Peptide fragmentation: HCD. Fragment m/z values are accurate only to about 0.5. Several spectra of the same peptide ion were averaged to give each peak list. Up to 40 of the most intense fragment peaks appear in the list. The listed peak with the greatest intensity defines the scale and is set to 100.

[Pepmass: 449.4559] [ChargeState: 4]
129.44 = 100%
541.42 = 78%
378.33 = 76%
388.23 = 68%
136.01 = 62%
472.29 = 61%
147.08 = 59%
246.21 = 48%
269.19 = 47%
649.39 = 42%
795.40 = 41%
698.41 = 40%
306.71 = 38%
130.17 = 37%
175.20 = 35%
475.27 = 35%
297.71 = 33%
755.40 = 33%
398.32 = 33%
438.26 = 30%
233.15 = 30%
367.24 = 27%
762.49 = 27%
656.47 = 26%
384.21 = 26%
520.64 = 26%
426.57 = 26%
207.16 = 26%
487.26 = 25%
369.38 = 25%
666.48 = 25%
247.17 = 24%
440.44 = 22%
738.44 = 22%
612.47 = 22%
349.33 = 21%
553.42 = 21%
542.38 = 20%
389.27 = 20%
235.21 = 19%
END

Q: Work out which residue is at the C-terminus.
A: Residue: lysine (K).

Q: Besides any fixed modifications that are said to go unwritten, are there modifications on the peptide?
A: No reportable modification.

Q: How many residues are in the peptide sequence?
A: Its length is 15 residues.

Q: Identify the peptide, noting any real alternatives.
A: HMHSFDPPYAHNDVK
Confidence in the match: 99%

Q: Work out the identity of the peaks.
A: b6 2+ or a3 378.33, Y immonium 136.01, y8 2+ 472.29, y1 147.08, y2 246.21, b2 269.19, y5 2+ 306.71, y4 475.27, b6 755.40, y9 2+ 520.64, b7 2+ 426.57, y6-NH3 666.48, y5 612.47, y14 3+ 553.42

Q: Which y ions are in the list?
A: y1, y2, y4, y5, y8, y9 and y14.

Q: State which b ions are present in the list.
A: b2, b6 and b7.

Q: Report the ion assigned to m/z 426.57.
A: The ion b7 2+ gives the peak at m/z 426.57; it corresponds to the first 7 residues (HMHSFDP), charge 2+.